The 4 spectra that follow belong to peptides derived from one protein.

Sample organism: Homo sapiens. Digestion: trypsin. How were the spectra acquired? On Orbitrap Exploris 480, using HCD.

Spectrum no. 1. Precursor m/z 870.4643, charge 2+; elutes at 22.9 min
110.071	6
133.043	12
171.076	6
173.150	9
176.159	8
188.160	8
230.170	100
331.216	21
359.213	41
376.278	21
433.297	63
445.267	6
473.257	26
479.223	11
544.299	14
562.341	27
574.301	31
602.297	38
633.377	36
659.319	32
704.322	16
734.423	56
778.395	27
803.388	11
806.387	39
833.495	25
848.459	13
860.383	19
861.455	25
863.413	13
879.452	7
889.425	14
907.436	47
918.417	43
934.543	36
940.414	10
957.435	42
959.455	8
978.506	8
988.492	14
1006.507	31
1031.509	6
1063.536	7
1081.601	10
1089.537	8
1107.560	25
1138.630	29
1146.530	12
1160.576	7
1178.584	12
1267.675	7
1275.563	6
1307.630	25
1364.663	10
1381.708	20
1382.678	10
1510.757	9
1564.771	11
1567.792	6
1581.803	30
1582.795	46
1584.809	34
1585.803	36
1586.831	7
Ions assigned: 376.278 (y1 +K(+229.16)) | 433.297 (y2 +G) | 562.341 (y3 +E) | 633.377 (y4 +A) | 734.423 (y5 +T) | 833.495 (y6 +V) | 934.543 (y7 +T) | 1081.601 (y8 +F) | 1138.630 (y9 +G) | 1267.675 (y10 +E) | 1381.708 (y11 +N) | 359.213 (b1 +(+229.16)-E) | 473.257 (b2 +N) | 602.297 (b3 +E) | 659.319 (b4 +G) | 806.387 (b5 +F) | 907.436 (b6 +T) | 1006.507 (b7 +V) | 1107.560 (b8 +T) | 1178.584 (b9 +A) | 1307.630 (b10 +E) | 1364.663 (b11 +G) | 889.425 (b6-18) | 988.492 (b7-18) | 1089.537 (b8-18) | 1160.576 (b9-18) | 331.216 (a1) | 445.267 (a2) | 574.301 (a3) | 778.395 (a5) | 978.506 (a7) | 861.455 (precursor-18^2) | 230.170 (cleaved tag)
Likeliest peptide: (+229.16)-ENEGFTVTAEGK(+229.16) (confidence 99%)

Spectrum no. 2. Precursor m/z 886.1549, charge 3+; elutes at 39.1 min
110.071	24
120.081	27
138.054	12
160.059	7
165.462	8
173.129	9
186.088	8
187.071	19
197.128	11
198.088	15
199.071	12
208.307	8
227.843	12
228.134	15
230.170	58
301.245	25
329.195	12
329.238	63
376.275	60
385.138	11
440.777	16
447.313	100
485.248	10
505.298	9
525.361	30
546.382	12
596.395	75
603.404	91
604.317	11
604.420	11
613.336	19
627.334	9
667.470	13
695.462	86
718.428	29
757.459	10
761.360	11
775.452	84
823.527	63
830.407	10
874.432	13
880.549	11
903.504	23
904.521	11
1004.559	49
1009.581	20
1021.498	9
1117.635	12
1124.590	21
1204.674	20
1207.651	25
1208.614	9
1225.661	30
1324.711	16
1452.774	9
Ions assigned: 376.275 (y1 +K(+229.16)) | 447.313 (y2 +A) | 546.382 (y3 +V) | 603.404 (y4 +G) | 718.428 (y5 +D) | 775.452 (y6 +G) | 903.504 (y7 +Q) | 1004.559 (y8 +T) | 1117.635 (y9 +L) | 1204.674 (y10 +S) | 329.238 (b1 +(+229.16)-V) | 525.361 (b3 +PV) | 596.395 (b4 +A) | 695.462 (b5 +V) | 823.527 (b6 +Q) | 880.549 (b7 +G) | 1009.581 (b8 +E) | 1225.661 (b10 +DT) | 1324.711 (b11 +V) | 1452.774 (b12 +Q) | 1207.651 (b10-18) | 1208.614 (b10-17) | 301.245 (a1) | 667.470 (a5) | 186.088 (int(QG)) | 187.071 (int(GE)) | 197.128 (int(PV)) | 228.134 (int(VQ)) | 230.170 (cleaved tag)
Likeliest peptide: (+229.16)-VPVAVQGEDTVQSLTQGDGVAK(+229.16) (confidence 99%)

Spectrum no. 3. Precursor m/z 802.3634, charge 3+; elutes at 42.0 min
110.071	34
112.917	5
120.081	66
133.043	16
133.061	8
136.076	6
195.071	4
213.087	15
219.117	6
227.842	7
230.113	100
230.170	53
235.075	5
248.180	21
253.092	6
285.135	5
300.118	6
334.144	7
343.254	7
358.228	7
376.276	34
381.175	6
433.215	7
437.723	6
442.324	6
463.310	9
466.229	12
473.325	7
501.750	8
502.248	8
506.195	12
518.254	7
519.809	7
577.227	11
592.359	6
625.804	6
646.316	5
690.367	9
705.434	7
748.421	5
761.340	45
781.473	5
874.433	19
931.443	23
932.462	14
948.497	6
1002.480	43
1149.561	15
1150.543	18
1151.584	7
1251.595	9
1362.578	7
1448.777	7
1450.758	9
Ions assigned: 133.061 (y1 +N) | 230.113 (y2 +P) | 358.228 (b1 +(+229.16)-Q) | 518.254 (b2 +C(+57.02)) | 646.316 (b3 +Q) | 761.340 (b4 +D) | 874.433 (b5 +L) | 931.443 (b6 +G) | 1002.480 (b7 +A) | 1149.561 (b8 +F) | 213.087 (y2-17) | 235.075 (int(SM(+15.99))) | 334.144 (int(SM(+15.99)V)) | 120.081 (F immonium) | 133.043 (C(cam) immonium) | 230.170 (cleaved tag)
Likeliest peptide: (+229.16)-QC(+57.02)QDLGAFTESM(+15.99)VVFGC(+57.02)PN (confidence 99%)

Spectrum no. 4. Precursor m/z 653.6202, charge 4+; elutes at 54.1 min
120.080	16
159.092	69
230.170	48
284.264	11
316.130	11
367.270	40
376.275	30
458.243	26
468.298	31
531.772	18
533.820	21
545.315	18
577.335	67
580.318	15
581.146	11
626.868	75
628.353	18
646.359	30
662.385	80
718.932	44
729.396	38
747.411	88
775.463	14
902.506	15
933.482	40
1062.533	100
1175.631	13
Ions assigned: 376.275 (y1 +K(+229.16)) | 367.270 (y2^2 +K(+229.16)) | 468.298 (y4^2 +SD) | 533.820 (y5^2 +M) | 577.335 (y6^2 +S) | 626.868 (y7^2 +V) | 662.385 (y8^2 +A) | 718.932 (y9^2 +L) | 775.463 (y10^2 +I) | 545.315 (b3 +(+229.16)-DSI) | 646.359 (b4 +T) | 747.411 (b5 +T) | 933.482 (b6 +W) | 1062.533 (b7 +E) | 1175.631 (b8 +I) | 628.353 (b4-18) | 729.396 (b5-18) | 316.130 (int(WE)) | 159.092 (W immonium) | 230.170 (cleaved tag)
Likeliest peptide: (+229.16)-DSITTWEILAVSMSDK(+229.16)K(+229.16) (confidence 99%)

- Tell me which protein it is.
  Complement C3 (C3, P01024).